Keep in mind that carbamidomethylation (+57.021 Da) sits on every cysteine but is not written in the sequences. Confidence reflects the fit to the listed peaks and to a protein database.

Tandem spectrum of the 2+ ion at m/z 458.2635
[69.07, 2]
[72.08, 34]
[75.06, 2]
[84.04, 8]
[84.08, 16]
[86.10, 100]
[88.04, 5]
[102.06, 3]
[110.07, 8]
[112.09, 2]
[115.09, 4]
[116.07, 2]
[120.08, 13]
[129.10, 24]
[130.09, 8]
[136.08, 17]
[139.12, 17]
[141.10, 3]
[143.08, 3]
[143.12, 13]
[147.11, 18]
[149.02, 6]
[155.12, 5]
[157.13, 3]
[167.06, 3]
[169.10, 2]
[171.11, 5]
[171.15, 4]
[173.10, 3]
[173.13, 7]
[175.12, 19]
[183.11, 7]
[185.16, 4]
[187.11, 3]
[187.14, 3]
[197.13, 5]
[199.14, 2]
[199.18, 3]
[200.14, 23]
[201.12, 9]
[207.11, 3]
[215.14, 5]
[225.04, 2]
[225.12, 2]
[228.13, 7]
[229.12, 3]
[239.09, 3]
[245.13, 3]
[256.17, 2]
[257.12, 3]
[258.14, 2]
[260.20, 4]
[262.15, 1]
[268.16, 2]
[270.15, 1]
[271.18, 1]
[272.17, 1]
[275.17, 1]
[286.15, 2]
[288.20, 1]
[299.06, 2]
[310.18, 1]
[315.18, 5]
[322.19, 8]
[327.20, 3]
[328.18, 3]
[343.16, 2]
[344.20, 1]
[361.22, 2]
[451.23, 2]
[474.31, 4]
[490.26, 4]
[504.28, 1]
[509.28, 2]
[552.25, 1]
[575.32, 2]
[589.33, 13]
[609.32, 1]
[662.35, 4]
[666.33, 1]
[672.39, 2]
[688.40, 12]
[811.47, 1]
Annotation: 175.12 y1 | 262.15 y2 | 361.22 y3 | 490.26 y4 | 589.33 y5 | 688.40 y6 | 228.13 b2 | 327.20 b3 | 245.13 y2-NH3 | 344.20 y3-NH3 | 310.18 b3-NH3 | 200.14 a2 | 169.10 internal VS-H2O | 171.15 internal VV-CO | 187.11 internal VS | 199.14 internal VV | 201.12 internal VE-CO | 229.12 internal VE | 72.08 imm. V | 84.04 imm. E-H2O | 86.10 imm. L/I | 102.06 imm. E | 112.09 imm. R-NH3
Peptide call: NLVVEVSR
Probability correct: 0.90
Not ruled out: none in contention
Calculated monoisotopic mass: 914.5185 Da
Mass error: -6.6 ppm
Explained intensity: 48%
Backbone bonds with an ion: 6 of 7
Source protein: Vesicle-associated membrane protein 7 (IMP25, Q26586)
Residues: 76-83
Stretches of unproven order: N1-L2

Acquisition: The analysed material came from Schistosoma mansoni. Sample conditions: material: male head; time: adult, 45 days after mouse infection; sex: male. Digested with trypsin.